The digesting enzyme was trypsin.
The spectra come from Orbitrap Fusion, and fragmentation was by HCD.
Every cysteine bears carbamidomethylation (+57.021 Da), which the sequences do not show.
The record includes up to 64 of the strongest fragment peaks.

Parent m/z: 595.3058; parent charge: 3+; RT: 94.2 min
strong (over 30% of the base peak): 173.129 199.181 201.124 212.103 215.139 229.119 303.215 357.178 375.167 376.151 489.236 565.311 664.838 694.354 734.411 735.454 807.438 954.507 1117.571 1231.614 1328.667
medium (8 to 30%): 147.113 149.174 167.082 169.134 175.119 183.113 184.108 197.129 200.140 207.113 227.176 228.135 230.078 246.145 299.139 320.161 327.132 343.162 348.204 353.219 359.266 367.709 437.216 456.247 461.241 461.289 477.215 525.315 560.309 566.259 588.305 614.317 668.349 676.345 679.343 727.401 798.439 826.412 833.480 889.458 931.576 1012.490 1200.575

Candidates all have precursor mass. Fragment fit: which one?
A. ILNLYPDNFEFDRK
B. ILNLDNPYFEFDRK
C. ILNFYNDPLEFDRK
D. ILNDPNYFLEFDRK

Answer: D, ILNDPNYFLEFDRK. b and y ions matched: 5 for A, 5 for B, 6 for C and 12 for D.

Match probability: 99%
Matched peaks: 199.181 a2+; 954.507 y7+; 807.438 y6+; 694.354 y5+; 1117.571 y8+; 303.215 y2+; 664.838 y10++; 565.311 y4+; 375.167 int. PNY; 1328.667 y10+; 1231.614 y9+; 147.113 y1+; 227.176 b2+; 676.345 y5-H2O+; 327.132 int. NDP; 343.162 int. LND; 456.247 b4+